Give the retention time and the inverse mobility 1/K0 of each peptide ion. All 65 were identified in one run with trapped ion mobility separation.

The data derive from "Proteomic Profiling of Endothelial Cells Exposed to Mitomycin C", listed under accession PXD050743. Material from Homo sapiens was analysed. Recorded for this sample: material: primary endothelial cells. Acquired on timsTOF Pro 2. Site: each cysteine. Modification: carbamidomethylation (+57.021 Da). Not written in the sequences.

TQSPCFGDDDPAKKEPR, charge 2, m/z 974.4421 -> 1/K0 1.089, RT 11.3 min
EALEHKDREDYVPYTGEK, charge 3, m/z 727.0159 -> 1/K0 0.895, RT 13.5 min
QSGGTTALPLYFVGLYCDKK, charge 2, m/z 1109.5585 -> 1/K0 1.284, RT 55.2 min
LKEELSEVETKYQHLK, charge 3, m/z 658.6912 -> 1/K0 0.909, RT 21.7 min
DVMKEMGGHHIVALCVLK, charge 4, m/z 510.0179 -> 1/K0 0.834, RT 36.0 min
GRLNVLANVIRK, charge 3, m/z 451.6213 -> 1/K0 0.748, RT 26.2 min
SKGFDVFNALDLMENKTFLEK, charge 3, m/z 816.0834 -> 1/K0 1.012, RT 59.6 min
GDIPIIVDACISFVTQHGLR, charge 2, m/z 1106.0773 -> 1/K0 1.298, RT 59.5 min
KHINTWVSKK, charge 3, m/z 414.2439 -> 1/K0 0.698, RT 6.8 min
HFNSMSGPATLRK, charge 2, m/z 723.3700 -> 1/K0 0.976, RT 12.1 min
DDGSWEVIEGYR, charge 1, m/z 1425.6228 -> 1/K0 1.551, RT 36.7 min
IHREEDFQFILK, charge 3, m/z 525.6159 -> 1/K0 0.790, RT 32.2 min
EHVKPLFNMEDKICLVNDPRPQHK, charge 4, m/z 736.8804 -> 1/K0 0.951, RT 31.8 min
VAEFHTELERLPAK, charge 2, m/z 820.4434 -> 1/K0 1.064, RT 23.4 min
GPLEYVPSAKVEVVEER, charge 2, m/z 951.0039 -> 1/K0 1.104, RT 35.0 min
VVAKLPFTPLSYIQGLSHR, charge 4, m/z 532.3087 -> 1/K0 0.825, RT 56.0 min
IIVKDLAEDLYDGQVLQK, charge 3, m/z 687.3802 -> 1/K0 0.924, RT 49.9 min
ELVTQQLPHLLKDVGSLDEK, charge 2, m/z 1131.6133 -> 1/K0 1.281, RT 50.3 min
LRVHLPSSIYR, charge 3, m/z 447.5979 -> 1/K0 0.780, RT 26.1 min
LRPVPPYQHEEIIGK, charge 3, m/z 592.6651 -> 1/K0 0.884, RT 20.9 min
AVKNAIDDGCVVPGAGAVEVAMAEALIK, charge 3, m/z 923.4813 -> 1/K0 1.176, RT 60.2 min
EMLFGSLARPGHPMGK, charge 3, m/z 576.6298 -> 1/K0 0.825, RT 31.4 min
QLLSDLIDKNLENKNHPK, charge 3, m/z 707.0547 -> 1/K0 0.895, RT 33.2 min
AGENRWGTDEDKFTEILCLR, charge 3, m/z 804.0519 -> 1/K0 0.924, RT 47.2 min
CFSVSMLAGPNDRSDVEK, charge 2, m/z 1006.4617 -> 1/K0 1.163, RT 33.0 min
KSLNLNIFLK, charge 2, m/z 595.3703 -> 1/K0 0.908, RT 42.0 min
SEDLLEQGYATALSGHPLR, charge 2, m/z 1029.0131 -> 1/K0 1.269, RT 44.4 min
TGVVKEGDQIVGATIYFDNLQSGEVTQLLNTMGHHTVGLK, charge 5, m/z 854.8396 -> 1/K0 1.048, RT 60.2 min
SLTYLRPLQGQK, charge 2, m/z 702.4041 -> 1/K0 1.004, RT 24.2 min
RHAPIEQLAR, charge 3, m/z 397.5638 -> 1/K0 0.707, RT 10.1 min
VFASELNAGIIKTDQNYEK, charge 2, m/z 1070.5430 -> 1/K0 1.309, RT 34.4 min
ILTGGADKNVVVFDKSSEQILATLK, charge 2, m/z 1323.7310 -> 1/K0 1.352, RT 50.5 min
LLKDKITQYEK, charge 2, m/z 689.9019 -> 1/K0 0.997, RT 13.9 min
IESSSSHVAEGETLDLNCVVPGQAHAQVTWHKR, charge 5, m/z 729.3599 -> 1/K0 0.942, RT 31.3 min
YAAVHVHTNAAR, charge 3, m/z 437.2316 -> 1/K0 0.749, RT 7.8 min
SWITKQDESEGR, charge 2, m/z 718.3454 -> 1/K0 0.954, RT 11.8 min
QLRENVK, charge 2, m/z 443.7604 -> 1/K0 0.818, RT 6.1 min
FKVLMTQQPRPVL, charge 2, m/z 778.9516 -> 1/K0 1.036, RT 37.0 min
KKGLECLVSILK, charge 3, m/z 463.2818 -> 1/K0 0.781, RT 37.0 min
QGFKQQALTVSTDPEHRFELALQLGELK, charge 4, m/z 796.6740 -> 1/K0 0.994, RT 50.8 min
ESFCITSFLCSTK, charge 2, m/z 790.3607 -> 1/K0 1.035, RT 53.4 min
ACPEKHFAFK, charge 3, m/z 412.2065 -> 1/K0 0.721, RT 11.1 min
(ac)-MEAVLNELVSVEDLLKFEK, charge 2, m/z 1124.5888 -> 1/K0 1.256, RT 64.3 min
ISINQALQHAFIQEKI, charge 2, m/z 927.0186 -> 1/K0 1.148, RT 51.3 min
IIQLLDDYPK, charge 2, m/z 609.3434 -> 1/K0 0.898, RT 40.8 min
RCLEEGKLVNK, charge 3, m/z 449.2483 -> 1/K0 0.751, RT 8.8 min
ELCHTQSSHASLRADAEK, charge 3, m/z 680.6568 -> 1/K0 0.918, RT 7.5 min
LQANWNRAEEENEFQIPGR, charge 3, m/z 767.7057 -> 1/K0 0.876, RT 32.9 min
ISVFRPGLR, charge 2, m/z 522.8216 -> 1/K0 0.861, RT 23.9 min
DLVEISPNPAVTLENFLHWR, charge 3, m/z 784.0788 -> 1/K0 1.005, RT 63.2 min
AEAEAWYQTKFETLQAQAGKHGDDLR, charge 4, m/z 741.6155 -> 1/K0 0.938, RT 34.1 min
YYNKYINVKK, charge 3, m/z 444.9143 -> 1/K0 0.703, RT 11.5 min
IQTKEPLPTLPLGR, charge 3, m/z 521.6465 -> 1/K0 0.727, RT 36.3 min
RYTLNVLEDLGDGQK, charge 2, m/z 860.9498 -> 1/K0 1.078, RT 41.4 min
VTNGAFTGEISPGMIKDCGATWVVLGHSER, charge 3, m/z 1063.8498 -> 1/K0 1.197, RT 49.9 min
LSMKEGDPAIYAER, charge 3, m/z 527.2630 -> 1/K0 0.779, RT 21.6 min
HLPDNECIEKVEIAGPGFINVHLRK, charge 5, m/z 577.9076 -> 1/K0 0.842, RT 40.1 min
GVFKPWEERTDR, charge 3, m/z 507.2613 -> 1/K0 0.809, RT 18.3 min
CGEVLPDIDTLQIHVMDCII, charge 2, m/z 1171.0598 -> 1/K0 1.230, RT 62.0 min
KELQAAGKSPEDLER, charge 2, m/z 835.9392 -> 1/K0 1.034, RT 10.8 min
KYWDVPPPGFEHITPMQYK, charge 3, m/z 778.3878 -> 1/K0 1.012, RT 43.2 min
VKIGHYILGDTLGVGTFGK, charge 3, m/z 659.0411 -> 1/K0 0.865, RT 44.2 min
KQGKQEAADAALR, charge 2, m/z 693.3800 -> 1/K0 0.942, RT 6.7 min
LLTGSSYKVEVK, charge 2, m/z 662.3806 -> 1/K0 1.007, RT 19.6 min
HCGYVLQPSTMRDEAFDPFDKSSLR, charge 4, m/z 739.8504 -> 1/K0 0.962, RT 40.9 min